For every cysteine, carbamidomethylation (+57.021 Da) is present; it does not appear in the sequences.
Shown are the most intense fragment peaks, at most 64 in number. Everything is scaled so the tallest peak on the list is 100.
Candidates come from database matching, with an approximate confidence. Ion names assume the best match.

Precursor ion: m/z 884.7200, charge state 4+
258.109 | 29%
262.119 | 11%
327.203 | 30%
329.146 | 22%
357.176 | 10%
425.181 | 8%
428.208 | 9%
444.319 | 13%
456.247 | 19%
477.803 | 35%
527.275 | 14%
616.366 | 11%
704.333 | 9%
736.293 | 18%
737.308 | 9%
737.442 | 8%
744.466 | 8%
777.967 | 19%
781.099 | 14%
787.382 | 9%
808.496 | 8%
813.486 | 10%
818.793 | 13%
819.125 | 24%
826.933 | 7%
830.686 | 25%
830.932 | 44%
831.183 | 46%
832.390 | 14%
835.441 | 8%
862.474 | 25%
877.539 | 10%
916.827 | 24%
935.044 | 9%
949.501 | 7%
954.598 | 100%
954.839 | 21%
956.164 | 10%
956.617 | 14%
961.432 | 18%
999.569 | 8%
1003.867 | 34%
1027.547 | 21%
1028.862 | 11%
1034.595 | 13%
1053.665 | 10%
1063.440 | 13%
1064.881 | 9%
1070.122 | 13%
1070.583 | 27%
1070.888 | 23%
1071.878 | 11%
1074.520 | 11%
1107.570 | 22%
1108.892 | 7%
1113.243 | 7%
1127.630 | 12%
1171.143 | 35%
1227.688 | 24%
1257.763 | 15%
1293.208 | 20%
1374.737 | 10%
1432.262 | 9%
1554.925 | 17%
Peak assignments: 954.598 (y9); 477.803 (y9²⁺); 1171.143 (y23²⁺); 1003.867 (y28³⁺); 327.203 (b3); 258.109 (internal-QE); 862.474 (y25³⁺); 1227.688 (y24²⁺); 916.827 (y26³⁺); 819.125 (y24³⁺ iso1); 329.146 (internal-QEA); 954.839 (y27³⁺); 1027.547 (y29³⁺); 1293.208 (y25²⁺); 456.247 (b4); 777.967 (y15²⁺); 1554.925 (y15); 1257.763 (y12); 781.099 (y23³⁺); 1070.122 (y21²⁺); 444.319 (y4); 1034.595 (y20²⁺); 818.793 (y24³⁺); 1127.630 (y22²⁺); 262.119 (internal-FN); 616.366 (y6); 1053.665 (y10); 877.539 (y17²⁺); 1374.737 (y26²⁺); 357.176 (internal-VQE); 813.486 (y16²⁺); 935.044 (y18²⁺); 425.181 (internal-FNY); 744.466 (y7); 1113.243 (y31³⁺)
Proposed sequence: VVQEAFNYMLSDAAQDKAPSLGFVPLKGDILAK (0.99)
Precursor mass error: +2.2 ppm | Explained intensity: 62% | Bonds covered: 22 of 32 | Observed mass: 3534.851 Da | Residues the ladder does not order: A14-Q15, P19-L21, G22-F23, P25-L26, G28-D29, I30-K33

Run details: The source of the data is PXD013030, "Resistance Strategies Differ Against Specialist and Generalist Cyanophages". Experimental condition: organism: Synechococcus; treatment: cyanophage infection. Digested with trypsin. Setup: Q Exactive, HCD.